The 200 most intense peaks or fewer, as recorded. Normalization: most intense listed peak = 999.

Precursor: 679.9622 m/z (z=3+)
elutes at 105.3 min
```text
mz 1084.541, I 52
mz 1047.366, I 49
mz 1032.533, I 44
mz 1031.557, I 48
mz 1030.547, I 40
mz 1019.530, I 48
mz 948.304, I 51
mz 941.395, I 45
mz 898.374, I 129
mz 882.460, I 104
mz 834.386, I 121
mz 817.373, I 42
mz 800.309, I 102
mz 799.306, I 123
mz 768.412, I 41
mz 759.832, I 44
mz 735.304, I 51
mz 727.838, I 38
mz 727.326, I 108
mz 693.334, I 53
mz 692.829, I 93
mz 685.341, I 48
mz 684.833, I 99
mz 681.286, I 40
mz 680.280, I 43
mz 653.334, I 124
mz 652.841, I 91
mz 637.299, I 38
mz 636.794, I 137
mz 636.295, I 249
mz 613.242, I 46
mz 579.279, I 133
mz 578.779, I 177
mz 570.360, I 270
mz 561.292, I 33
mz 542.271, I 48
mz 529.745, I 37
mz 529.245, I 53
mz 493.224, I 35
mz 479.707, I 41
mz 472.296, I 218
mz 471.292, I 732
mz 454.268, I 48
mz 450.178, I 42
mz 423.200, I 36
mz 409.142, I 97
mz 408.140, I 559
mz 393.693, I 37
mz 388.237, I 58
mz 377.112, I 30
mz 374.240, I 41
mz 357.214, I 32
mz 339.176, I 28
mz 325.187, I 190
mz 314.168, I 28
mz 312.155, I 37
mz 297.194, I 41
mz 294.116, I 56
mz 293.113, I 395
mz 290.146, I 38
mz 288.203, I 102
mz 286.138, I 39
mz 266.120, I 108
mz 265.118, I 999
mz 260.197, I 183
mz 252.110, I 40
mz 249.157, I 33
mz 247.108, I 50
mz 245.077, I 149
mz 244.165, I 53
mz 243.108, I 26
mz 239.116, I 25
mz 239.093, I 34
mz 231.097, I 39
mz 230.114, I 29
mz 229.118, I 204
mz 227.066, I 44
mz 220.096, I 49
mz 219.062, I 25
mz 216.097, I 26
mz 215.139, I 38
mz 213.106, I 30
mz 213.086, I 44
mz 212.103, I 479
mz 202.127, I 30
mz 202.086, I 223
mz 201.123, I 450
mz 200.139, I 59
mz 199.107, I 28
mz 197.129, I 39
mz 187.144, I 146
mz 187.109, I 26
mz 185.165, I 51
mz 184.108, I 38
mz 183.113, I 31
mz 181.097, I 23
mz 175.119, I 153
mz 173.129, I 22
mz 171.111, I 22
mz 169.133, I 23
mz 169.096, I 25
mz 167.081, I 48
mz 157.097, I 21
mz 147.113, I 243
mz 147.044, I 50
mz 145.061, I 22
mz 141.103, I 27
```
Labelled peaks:
- a(2)+, 265.118
- y(4)+, 471.292
- b(3)+, 408.140
- int(PN), 212.103
- int(DI-CO), 201.123
- b(2)+, 293.113
- y(5)+, 570.360
- y(1)+, 147.113
- y(4)+ isotope, 472.296
- int(DI), 229.118
- int(PNI), 325.187
- y(2)+, 260.197
- int(ED), 245.077
- a(2)+ isotope, 266.120
- y(12)++, 684.833
- b(3)+ isotope, 409.142
- b(2)+ isotope, 294.116
- y(4)-NH3+, 454.268
- y(9)++, 542.271
- y(12)++ isotope, 685.341
- y(9)-CH4SO+, 1019.530
- int(ED-H2O), 227.066
- y(3)+, 374.240
- int(HN), 252.110
- int(VP), 197.129
- int(PST), 286.138
- int(PN-CO), 184.108
- int(DVP), 312.155
- int(PSTH), 423.200
- y(3)-NH3+, 357.214
- int(DI-CO) isotope, 202.127
- int(NM(+15.99)D), 377.112
- int(PN) isotope, 213.106
- int(VP-CO), 169.133
Match: YEDIC(+45.99)PSTHNM(+15.99)DVPNIK
P(correct): 99%
Modified residues: methylthio (MMTS) blocking on C5 and oxidation on M11 | Chemical formula: C85H132N22O30S3 | Error: +0.3 ppm | Explained intensity: 58%

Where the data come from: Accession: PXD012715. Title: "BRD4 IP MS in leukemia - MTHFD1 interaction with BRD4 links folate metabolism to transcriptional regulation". Species: Homo sapiens. Sample details: strain: MV4-11; material: nuclear extract of leukemia cells; treatment: anti-BRD4 pull-down; extract: BRD4 immunopurification, on-bead digest. Digestion enzyme: trypsin. Setup: Q Exactive, HCD.